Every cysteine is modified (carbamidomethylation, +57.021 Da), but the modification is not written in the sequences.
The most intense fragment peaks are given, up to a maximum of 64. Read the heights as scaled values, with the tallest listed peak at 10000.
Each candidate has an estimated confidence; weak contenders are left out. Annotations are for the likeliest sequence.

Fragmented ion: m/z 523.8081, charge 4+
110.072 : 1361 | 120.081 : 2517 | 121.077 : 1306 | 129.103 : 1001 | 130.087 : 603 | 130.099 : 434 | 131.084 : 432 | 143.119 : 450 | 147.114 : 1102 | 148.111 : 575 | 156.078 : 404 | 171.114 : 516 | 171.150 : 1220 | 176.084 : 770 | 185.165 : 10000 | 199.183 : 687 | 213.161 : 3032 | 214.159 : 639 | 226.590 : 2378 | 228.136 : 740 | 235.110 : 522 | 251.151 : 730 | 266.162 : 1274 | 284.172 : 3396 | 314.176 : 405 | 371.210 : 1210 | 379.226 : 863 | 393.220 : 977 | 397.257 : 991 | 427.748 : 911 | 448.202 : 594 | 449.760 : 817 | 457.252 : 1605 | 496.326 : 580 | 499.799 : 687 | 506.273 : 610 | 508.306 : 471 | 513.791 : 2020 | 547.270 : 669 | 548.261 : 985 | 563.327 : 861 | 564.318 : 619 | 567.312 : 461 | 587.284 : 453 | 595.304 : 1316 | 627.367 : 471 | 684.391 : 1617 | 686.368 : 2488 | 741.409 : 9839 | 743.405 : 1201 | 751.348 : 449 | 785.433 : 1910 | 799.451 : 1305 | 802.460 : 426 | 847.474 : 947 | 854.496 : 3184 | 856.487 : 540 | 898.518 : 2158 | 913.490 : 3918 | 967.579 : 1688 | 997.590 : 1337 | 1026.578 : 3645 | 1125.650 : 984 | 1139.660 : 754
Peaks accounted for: 147.114 = y1 +K; 284.172 = y2 +H; 397.257 = y3 +L; 496.326 = y4 +V; 627.367 = y5 +M; 684.391 = y6 +G; 741.409 = y7 +G; 371.210 = y7(2+); 854.496 = y8 +I; 427.748 = y8(2+); 967.579 = y9 +L; 213.161 = b2 +VL; 898.518 = b8; 449.760 = b8(2+); 997.590 = b9 +V; 1125.650 = b10 +Q; 563.327 = b10(2+); 129.103 = y1-18; 130.087 = y1-17; 266.162 = y2-18; 185.165 = a2; 143.119 = internal LG-28; 171.114 = internal LG; 228.136 = internal VQ; 251.151 = internal LH; 587.284 = internal PFDVQ; 110.072 = imm H; 120.081 = imm F
ID: VLGLRPFDVQLIGGMVLHK
Assignment confidence: near certain
Other contenders: -
PTMs: none; Mass error: +0.3 ppm; Matched intensity: 58%; Bonds covered: 12 of 18; Neutral mass: 2091.203 Da

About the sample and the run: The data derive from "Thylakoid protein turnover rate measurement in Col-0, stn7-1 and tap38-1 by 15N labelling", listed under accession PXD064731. The sample comes from Arabidopsis thaliana. Sample details: strain: Col-0; genotype: wild type; treatment: 15N metabolic labelling. Digested with trypsin. Instrument = Orbitrap Exploris 240; fragmentation = HCD.